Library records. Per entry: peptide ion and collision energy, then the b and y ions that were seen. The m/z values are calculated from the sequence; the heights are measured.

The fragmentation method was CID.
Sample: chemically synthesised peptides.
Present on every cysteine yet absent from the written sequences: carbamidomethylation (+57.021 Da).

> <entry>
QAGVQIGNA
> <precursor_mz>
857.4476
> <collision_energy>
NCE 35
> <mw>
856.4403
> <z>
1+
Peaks
356.19 (rel. int. 14) (b4)
374.20 (rel. int. 18) (y4)
484.25 (rel. int. 45) (b5)
502.26 (rel. int. 47) (y5)
597.34 (rel. int. 69) (b6)
601.33 (rel. int. 6) (y6)
654.36 (rel. int. 24) (b7)
658.35 (rel. int. 20) (y7)
729.39 (rel. int. 10) (y8)
768.40 (rel. int. 100) (b8)

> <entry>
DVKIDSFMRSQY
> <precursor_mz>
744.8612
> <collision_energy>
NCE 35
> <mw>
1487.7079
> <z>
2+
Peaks
310.14 (rel. int. 1) (y2)
343.20 (rel. int. 4) (b3)
397.17 (rel. int. 2) (y3)
456.28 (rel. int. 25) (b4)
546.78 (rel. int. 4) (b9^2)
553.27 (rel. int. 18) (y4)
571.31 (rel. int. 19) (b5)
573.77 (rel. int. 2) (y9^2)
590.29 (rel. int. 1) (b10^2)
637.81 (rel. int. 100) (y10^2)
654.32 (rel. int. 25) (b11^2)
658.34 (rel. int. 3) (b6)
684.31 (rel. int. 19) (y5)
687.35 (rel. int. 76) (y11^2)
805.41 (rel. int. 4) (b7)
831.38 (rel. int. 14) (y6)
918.41 (rel. int. 52) (y7)
936.45 (rel. int. 5) (b8)
1033.44 (rel. int. 93) (y8)
1092.55 (rel. int. 11) (b9)
1146.52 (rel. int. 63) (y9)
1179.58 (rel. int. 4) (b10)
1274.62 (rel. int. 4) (y10)

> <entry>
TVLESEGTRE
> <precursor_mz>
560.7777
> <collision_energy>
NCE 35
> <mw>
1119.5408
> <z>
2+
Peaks
201.12 (rel. int. 34) (b2)
304.16 (rel. int. 18) (y2)
314.21 (rel. int. 15) (b3)
405.21 (rel. int. 7) (y3)
443.25 (rel. int. 25) (b4)
460.72 (rel. int. 64) (y8^2)
462.23 (rel. int. 43) (y4)
487.25 (rel. int. 57) (b9^2)
510.25 (rel. int. 2) (y9^2)
530.28 (rel. int. 9) (b5)
591.27 (rel. int. 17) (y5)
659.32 (rel. int. 10) (b6)
678.31 (rel. int. 59) (y6)
716.35 (rel. int. 2) (b7)
807.35 (rel. int. 40) (y7)
817.39 (rel. int. 5) (b8)
920.43 (rel. int. 100) (y8)
973.49 (rel. int. 17) (b9)

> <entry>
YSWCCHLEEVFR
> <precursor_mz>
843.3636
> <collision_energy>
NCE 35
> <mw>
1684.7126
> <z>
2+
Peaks
322.19 (rel. int. 10) (y2)
421.26 (rel. int. 17) (y3)
437.18 (rel. int. 4) (b3)
465.25 (rel. int. 4) (y7^2)
504.20 (rel. int. 3) (b7^2)
545.26 (rel. int. 3) (y8^2)
550.30 (rel. int. 32) (y4)
568.72 (rel. int. 4) (b8^2)
597.21 (rel. int. 12) (b4)
625.28 (rel. int. 33) (y9^2)
679.34 (rel. int. 54) (y5)
718.32 (rel. int. 100) (y10^2)
756.31 (rel. int. 1) (b11^2)
757.24 (rel. int. 5) (b5)
761.83 (rel. int. 50) (y11^2)
792.43 (rel. int. 47) (y6)
894.30 (rel. int. 16) (b6)
929.48 (rel. int. 57) (y7)
1007.39 (rel. int. 21) (b7)
1089.51 (rel. int. 60) (y8)
1136.43 (rel. int. 18) (b8)
1249.55 (rel. int. 36) (y9)
1265.47 (rel. int. 15) (b9)
1364.54 (rel. int. 13) (b10)
1435.62 (rel. int. 5) (y10)
1511.61 (rel. int. 8) (b11)

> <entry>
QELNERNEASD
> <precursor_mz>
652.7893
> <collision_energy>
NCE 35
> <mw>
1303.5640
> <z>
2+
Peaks
221.08 (rel. int. 23) (y2)
258.11 (rel. int. 19) (b2)
292.11 (rel. int. 12) (y3)
371.19 (rel. int. 7) (b3)
442.71 (rel. int. 5) (b7^2)
467.70 (rel. int. 15) (y8^2)
485.24 (rel. int. 2) (b4)
507.24 (rel. int. 12) (b8^2)
524.24 (rel. int. 7) (y9^2)
535.20 (rel. int. 18) (y5)
542.75 (rel. int. 57) (b9^2)
586.27 (rel. int. 100) (b10^2)
588.76 (rel. int. 26) (y10^2)
614.28 (rel. int. 34) (b5)
691.30 (rel. int. 33) (y6)
770.38 (rel. int. 4) (b6)
820.34 (rel. int. 11) (y7)
884.42 (rel. int. 15) (b7)
934.39 (rel. int. 32) (y8)
1013.46 (rel. int. 30) (b8)
1047.47 (rel. int. 48) (y9)
1084.50 (rel. int. 29) (b9)
1176.51 (rel. int. 2) (y10)

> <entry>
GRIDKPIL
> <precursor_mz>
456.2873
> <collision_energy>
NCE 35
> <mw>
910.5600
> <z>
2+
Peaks
214.13 (rel. int. 2) (b2)
245.19 (rel. int. 2) (y2)
327.21 (rel. int. 2) (b3)
334.20 (rel. int. 12) (b6^2)
342.24 (rel. int. 16) (y3)
390.74 (rel. int. 100) (b7^2)
427.78 (rel. int. 1) (y7^2)
442.24 (rel. int. 18) (b4)
470.33 (rel. int. 3) (y4)
570.34 (rel. int. 32) (b5)
667.39 (rel. int. 1) (b6)
698.44 (rel. int. 2) (y6)
780.47 (rel. int. 1) (b7)

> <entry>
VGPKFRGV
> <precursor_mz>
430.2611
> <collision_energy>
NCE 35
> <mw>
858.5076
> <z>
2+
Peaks
157.10 (rel. int. 1) (b2)
303.69 (rel. int. 2) (y5^2)
331.21 (rel. int. 3) (y3)
343.21 (rel. int. 8) (b6^2)
352.22 (rel. int. 80) (y6^2)
371.72 (rel. int. 8) (b7^2)
380.73 (rel. int. 100) (y7^2)
382.24 (rel. int. 3) (b4)
478.28 (rel. int. 17) (y4)
606.37 (rel. int. 5) (y5)
703.42 (rel. int. 6) (y6)
742.44 (rel. int. 2) (b7)
760.45 (rel. int. 3) (y7)

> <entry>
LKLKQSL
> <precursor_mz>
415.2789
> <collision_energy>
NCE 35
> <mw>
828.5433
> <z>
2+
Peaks
132.10 (rel. int. 3) (y1)
219.13 (rel. int. 5) (y2)
242.19 (rel. int. 25) (b2)
347.19 (rel. int. 5) (y3)
349.73 (rel. int. 7) (b6^2)
355.27 (rel. int. 6) (b3)
358.74 (rel. int. 28) (y6^2)
475.29 (rel. int. 11) (y4)
483.37 (rel. int. 5) (b4)
588.37 (rel. int. 100) (y5)
611.42 (rel. int. 5) (b5)
698.46 (rel. int. 4) (b6)
716.47 (rel. int. 8) (y6)

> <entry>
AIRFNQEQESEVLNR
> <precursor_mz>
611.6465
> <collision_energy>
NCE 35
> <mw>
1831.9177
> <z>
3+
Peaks
175.12 (rel. int. 2) (y1)
289.16 (rel. int. 34) (y2)
315.68 (rel. int. 2) (y5^2)
341.23 (rel. int. 13) (b3)
359.20 (rel. int. 6) (y6^2)
365.70 (rel. int. 5) (b6^2)
402.25 (rel. int. 84) (y3)
423.72 (rel. int. 5) (y7^2)
430.22 (rel. int. 23) (b7^2)
488.30 (rel. int. 21) (b4)
494.25 (rel. int. 55) (b8^2)
501.31 (rel. int. 81) (y4)
552.27 (rel. int. 6) (y9^2)
558.78 (rel. int. 60) (b9^2)
602.34 (rel. int. 54) (b5)
630.36 (rel. int. 40) (y5)
666.81 (rel. int. 46) (b11^2)
673.32 (rel. int. 2) (y11^2)
716.35 (rel. int. 100) (b12^2)
717.39 (rel. int. 94) (y6)
730.40 (rel. int. 19) (b6)
746.85 (rel. int. 10) (y12^2)
772.89 (rel. int. 55) (b13^2)
824.91 (rel. int. 7) (y13^2)
829.91 (rel. int. 15) (b14^2)
846.43 (rel. int. 47) (y7)
859.44 (rel. int. 23) (b7)
974.49 (rel. int. 20) (y8)
987.50 (rel. int. 12) (b8)
1103.53 (rel. int. 3) (y9)
1116.54 (rel. int. 7) (b9)
1203.58 (rel. int. 1) (b10)
1332.62 (rel. int. 1) (b11)

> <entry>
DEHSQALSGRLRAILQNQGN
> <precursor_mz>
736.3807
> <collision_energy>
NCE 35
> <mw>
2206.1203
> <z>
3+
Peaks
245.08 (rel. int. 7) (b2)
318.14 (rel. int. 3) (y3)
382.14 (rel. int. 12) (b3)
432.18 (rel. int. 4) (y4)
469.17 (rel. int. 6) (b4)
541.25 (rel. int. 3) (b10^2)
560.24 (rel. int. 4) (y5)
597.23 (rel. int. 9) (b5)
668.26 (rel. int. 15) (b6)
670.38 (rel. int. 15) (y12^2)
673.33 (rel. int. 63) (y6)
675.85 (rel. int. 4) (b12^2)
711.37 (rel. int. 9) (b13^2)
713.90 (rel. int. 12) (y13^2)
767.91 (rel. int. 22) (b14^2)
770.44 (rel. int. 10) (y14^2)
781.35 (rel. int. 4) (b7)
805.96 (rel. int. 25) (y15^2)
824.45 (rel. int. 34) (b15^2)
857.45 (rel. int. 4) (y8)
868.38 (rel. int. 3) (b8)
869.99 (rel. int. 31) (y16^2)
888.48 (rel. int. 60) (b16^2)
913.50 (rel. int. 100) (y17^2)
925.40 (rel. int. 3) (b9)
945.50 (rel. int. 58) (b17^2)
982.03 (rel. int. 63) (y18^2)
1009.53 (rel. int. 58) (b18^2)
1013.55 (rel. int. 1) (y9)
1038.04 (rel. int. 55) (b19^2)
1046.55 (rel. int. 3) (y19^2)

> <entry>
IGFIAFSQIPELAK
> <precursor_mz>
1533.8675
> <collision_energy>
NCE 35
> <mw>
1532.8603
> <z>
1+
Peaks
460.28 (rel. int. 1) (y4)
502.30 (rel. int. 12) (b5)
557.33 (rel. int. 100) (y5)
649.37 (rel. int. 26) (b6)
670.41 (rel. int. 32) (y6)
736.40 (rel. int. 8) (b7)
798.47 (rel. int. 12) (y7)
864.46 (rel. int. 64) (b8)
885.50 (rel. int. 44) (y8)
977.55 (rel. int. 72) (b9)
1032.57 (rel. int. 25) (y9)
1074.60 (rel. int. 2) (b10)
1103.61 (rel. int. 19) (y10)
1203.64 (rel. int. 4) (b11)
1216.69 (rel. int. 5) (y11)
1316.72 (rel. int. 7) (b12)
1363.76 (rel. int. 3) (y12)
1387.76 (rel. int. 6) (b13)

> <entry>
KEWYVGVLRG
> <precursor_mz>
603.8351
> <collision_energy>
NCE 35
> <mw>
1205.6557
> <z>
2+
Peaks
232.14 (rel. int. 2) (y2)
258.14 (rel. int. 7) (b2)
345.22 (rel. int. 8) (y3)
353.68 (rel. int. 2) (b5^2)
382.19 (rel. int. 36) (b6^2)
444.29 (rel. int. 17) (y4)
475.27 (rel. int. 2) (y8^2)
488.27 (rel. int. 1) (b8^2)
501.31 (rel. int. 91) (y5)
539.79 (rel. int. 3) (y9^2)
566.32 (rel. int. 28) (b9^2)
600.38 (rel. int. 3) (y6)
706.36 (rel. int. 19) (b5)
763.45 (rel. int. 54) (y7)
862.45 (rel. int. 7) (b7)
949.53 (rel. int. 100) (y8)
975.53 (rel. int. 3) (b8)
1078.57 (rel. int. 71) (y9)

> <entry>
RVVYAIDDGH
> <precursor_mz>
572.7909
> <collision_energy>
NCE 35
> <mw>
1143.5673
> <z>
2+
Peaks
213.10 (rel. int. 25) (y2)
256.18 (rel. int. 8) (b2)
295.18 (rel. int. 3) (b5^2)
314.14 (rel. int. 7) (y6^2)
328.13 (rel. int. 26) (y3)
351.72 (rel. int. 1) (b6^2)
355.25 (rel. int. 34) (b3)
409.23 (rel. int. 6) (b7^2)
443.15 (rel. int. 27) (y4)
445.21 (rel. int. 2) (y8^2)
466.75 (rel. int. 29) (b8^2)
495.26 (rel. int. 18) (b9^2)
518.31 (rel. int. 10) (b4)
556.24 (rel. int. 18) (y5)
589.35 (rel. int. 14) (b5)
627.27 (rel. int. 9) (y6)
702.43 (rel. int. 34) (b6)
790.34 (rel. int. 9) (y7)
817.46 (rel. int. 69) (b7)
889.41 (rel. int. 4) (y8)
932.48 (rel. int. 65) (b8)
988.47 (rel. int. 73) (y9)
989.51 (rel. int. 100) (b9)